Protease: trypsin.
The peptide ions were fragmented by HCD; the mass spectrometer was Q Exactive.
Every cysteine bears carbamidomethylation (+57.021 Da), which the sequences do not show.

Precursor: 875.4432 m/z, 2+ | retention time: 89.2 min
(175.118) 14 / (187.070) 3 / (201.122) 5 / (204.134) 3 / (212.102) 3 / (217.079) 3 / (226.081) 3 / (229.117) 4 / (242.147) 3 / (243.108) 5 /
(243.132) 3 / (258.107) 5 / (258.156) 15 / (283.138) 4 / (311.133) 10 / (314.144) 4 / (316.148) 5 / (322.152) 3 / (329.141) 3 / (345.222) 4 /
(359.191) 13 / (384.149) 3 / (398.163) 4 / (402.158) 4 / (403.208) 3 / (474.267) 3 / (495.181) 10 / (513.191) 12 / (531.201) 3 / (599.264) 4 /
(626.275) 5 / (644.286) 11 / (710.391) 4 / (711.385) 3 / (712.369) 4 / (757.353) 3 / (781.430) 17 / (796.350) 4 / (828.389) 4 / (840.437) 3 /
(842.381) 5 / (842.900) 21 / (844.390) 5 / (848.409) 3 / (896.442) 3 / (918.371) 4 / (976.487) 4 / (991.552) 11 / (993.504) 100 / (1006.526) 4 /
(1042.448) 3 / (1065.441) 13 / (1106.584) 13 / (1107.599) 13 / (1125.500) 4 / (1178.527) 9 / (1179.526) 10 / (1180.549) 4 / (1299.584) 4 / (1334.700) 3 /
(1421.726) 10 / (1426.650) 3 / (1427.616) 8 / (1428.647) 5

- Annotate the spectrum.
    175.118 y1
  187.070 b2
  201.122 DL-CO internal
  229.117 DL internal
  258.107 b3
  311.133 b4-H2O
  316.148 SDL internal
  329.141 b4
  345.222 y3
  398.163 b5-H2O
  474.267 y4
  513.191 b6-H2O
  531.201 b6
  626.275 b7-H2O
  644.286 b7
  710.391 y6
  781.430 y7
  896.442 y8
  976.487 y9-NH3
  993.504 y9
  1106.584 y10
  1334.700 y12
  1421.726 y13

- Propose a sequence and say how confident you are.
  EGAASDLIPDAHVEGLR [very strong, 99%]